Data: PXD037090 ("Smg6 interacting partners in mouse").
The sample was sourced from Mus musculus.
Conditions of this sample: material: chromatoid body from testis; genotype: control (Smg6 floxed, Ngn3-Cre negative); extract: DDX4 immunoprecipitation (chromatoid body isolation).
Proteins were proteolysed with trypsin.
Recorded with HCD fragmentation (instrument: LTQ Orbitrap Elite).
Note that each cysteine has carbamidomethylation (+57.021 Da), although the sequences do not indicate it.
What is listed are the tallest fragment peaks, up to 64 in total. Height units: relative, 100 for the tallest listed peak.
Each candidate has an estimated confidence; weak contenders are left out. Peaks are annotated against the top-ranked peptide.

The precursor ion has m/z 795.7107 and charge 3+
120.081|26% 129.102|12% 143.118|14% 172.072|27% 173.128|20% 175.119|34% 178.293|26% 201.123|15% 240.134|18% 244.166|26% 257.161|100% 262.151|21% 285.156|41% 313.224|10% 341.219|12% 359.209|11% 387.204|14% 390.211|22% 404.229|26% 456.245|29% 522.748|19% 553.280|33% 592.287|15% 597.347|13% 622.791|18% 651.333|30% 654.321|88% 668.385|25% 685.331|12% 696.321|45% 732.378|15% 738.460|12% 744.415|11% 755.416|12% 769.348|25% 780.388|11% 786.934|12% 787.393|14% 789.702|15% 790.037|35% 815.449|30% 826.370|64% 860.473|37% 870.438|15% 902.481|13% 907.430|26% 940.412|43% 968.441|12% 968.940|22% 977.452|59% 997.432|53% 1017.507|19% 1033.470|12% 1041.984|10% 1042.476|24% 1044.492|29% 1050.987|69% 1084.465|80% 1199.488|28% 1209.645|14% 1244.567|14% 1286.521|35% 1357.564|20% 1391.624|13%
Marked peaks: {"y1 +R": 175.119, "y2 +S": 262.151, "y3 +Q": 390.211, "y5 +TY": 654.321, "y6 +D": 769.348, "y7 +G": 826.370, "y8 +N": 940.412, "y9 +G": 997.432, "y10 +S": 1084.465, "y11 +D": 1199.488, "y12 +S": 1286.521, "y13 +A": 1357.564, "y19 2+": 977.452, "y20 2+ +F": 1050.987, "b3 +GGG": 172.072, "b4 +L": 285.156, "b8": 732.378, "b9 +K": 860.473, "b14 2+": 651.333, "b17 2+ +SGN": 780.388, "y19-H2O 2+": 968.441, "y19-NH3 2+": 968.940, "y20-H2O 2+": 1041.984, "y20-NH3 2+": 1042.476, "a4": 257.161, "precursor-H2O 3+": 789.702, "precursor-NH3 3+": 790.037, "internal PAA": 240.134, "immonium F": 120.081}
Top candidate: GGGLFGSRKPAASDSGNGDTYQSR (99%)
PTMs: none
Chemical formula: C98H153N33O37
Theoretical neutral mass: 2384.1105 Da
Mass error: -0.1 ppm
Matched intensity: 62%
Bonds covered: 17 of 23
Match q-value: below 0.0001
Protein: ATP-dependent RNA helicase DDX4 (Ddx4, Q61496)
Location: 153-176
Taxon: Mus musculus
Residues whose order the peaks leave open: G6-R8, P10-A11, T20-Y21